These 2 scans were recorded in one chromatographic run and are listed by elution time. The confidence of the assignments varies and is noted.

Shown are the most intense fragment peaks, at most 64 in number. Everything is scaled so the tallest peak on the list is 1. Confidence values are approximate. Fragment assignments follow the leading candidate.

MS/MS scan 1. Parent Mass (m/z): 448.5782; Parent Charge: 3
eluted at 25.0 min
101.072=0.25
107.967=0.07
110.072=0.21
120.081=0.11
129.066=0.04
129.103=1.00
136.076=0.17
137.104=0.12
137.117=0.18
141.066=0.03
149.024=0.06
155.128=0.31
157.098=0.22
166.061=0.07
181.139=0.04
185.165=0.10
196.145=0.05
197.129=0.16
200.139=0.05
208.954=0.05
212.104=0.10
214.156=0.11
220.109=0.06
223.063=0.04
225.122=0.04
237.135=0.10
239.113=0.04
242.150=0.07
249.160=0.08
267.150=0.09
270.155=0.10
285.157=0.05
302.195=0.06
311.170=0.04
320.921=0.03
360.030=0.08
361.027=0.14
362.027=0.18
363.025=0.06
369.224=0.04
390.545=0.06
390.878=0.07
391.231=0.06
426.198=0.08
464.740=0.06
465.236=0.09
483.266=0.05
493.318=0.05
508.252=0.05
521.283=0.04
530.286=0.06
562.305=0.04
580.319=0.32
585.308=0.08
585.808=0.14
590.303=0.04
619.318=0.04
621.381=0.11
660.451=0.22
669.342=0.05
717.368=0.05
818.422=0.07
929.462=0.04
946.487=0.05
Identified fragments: 155.128 = y1 +K[Label:13C(6)15N(2)] | 270.155 = y2 +D | 369.224 = y3 +V | 483.266 = y4 +N | 580.319 = y5 +P | 818.422 = y7 +TH | 946.487 = y8 +Q | 530.286 = y9 2+ +L | 157.098 = b2 +GV | 285.157 = b3 +Q | 137.117 = y1-H2O | 562.305 = y5-H2O | 929.462 = y8-NH3 | 464.740 = y8-H2O 2+ | 465.236 = y8-NH3 2+ | 521.283 = y9-H2O 2+ | 585.308 = y10-H2O 2+ | 585.808 = y10-NH3 2+ | 267.150 = b3-H2O | 129.103 = a2 | 212.104 = internal PN | 214.156 = internal QL-CO | 239.113 = internal TH | 242.150 = internal QL | 311.170 = internal PNV | 426.198 = internal PNVD | 101.072 = Imm-Q | 110.072 = Imm-H
Peptide matches:
1. GVQLQTHPNVDK[Label:13C(6)15N(2)] - 99%

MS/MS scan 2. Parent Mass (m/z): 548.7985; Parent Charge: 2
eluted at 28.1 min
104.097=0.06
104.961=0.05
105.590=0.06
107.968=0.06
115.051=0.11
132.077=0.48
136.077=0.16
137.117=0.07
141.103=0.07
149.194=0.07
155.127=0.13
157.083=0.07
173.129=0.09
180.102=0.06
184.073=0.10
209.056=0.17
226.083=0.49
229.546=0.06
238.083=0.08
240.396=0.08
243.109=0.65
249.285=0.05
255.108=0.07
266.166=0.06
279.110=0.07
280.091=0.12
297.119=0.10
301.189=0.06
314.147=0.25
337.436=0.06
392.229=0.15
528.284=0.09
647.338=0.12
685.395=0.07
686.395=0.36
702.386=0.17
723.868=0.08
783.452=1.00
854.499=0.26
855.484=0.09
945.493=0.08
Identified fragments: 155.127 = y1 +K[Label:13C(6)15N(2)] | 686.395 = y6 | 783.452 = y7 +P | 392.229 = y7 2+ | 243.109 = b2 +NQ | 314.147 = b3 +A | 137.117 = y1-H2O | 226.083 = b2-NH3 | 297.119 = b3-NH3 | 528.284 = internal PPGLY | 136.077 = Imm-Y
Peptide matches:
1. NQAPPGLYTK[Label:13C(6)15N(2)] - 80%
2. another sequence or form - 20%

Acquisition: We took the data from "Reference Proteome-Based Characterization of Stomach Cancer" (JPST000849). In terms of species, the sample is from Homo sapiens. Experimental condition: strain: MKN-74; material: cells; health: stomach cancer; fraction: fraction 7. The peptides result from digestion with trypsin. Spectra were recorded on Q Exactive using HCD fragmentation.